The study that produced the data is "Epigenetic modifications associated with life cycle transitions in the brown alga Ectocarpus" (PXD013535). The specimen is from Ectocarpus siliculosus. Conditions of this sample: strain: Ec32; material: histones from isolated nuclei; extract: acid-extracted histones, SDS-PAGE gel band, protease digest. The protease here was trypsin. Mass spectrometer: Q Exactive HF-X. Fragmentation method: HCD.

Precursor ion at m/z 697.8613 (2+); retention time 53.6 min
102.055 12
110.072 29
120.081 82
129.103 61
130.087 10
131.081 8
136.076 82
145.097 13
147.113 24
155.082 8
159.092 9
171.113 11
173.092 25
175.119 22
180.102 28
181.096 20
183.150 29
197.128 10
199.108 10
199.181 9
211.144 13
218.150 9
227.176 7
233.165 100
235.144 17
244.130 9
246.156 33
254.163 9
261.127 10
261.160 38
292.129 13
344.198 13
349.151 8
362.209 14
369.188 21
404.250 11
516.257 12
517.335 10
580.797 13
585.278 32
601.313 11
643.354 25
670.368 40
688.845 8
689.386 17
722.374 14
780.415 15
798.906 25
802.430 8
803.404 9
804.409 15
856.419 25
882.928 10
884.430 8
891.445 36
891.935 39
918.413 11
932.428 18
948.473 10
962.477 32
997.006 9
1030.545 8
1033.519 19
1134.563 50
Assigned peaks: 147.113 = y_1 +K | 404.250 = y_4 +SAV | 517.335 = y_5 +L | 689.386 = y_7 +GD | 804.409 = y_8 +D | 891.445 = y_9 +S | 962.477 = y_10 +A | 1033.519 = y_11 +A | 1134.563 = y_12 +T | 261.160 = b_2 +FI | 362.209 = b_3 +T | 129.103 = y_1-18 | 130.087 = y_1-17 | 344.198 = b_3-18 | 233.165 = a_2 | 244.130 = int. TAA | 120.081 = imm F
ID: FITAASDGDLSAVK
Certainty: 99%
Modified residues: none
Molecular formula: C61H99N15O22
Error: -0.6 ppm
Matched intensity: 40%
Cleavages seen: 9 of 13
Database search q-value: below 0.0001
Source protein: Ankyrin repeat protein (Esi_0171_0041, D7FMW2)
Protein's organism: Ectocarpus siliculosus
Observed mass: 1393.708 Da
Stretches of unproven order: F1-I2, G8-D9, S11-V13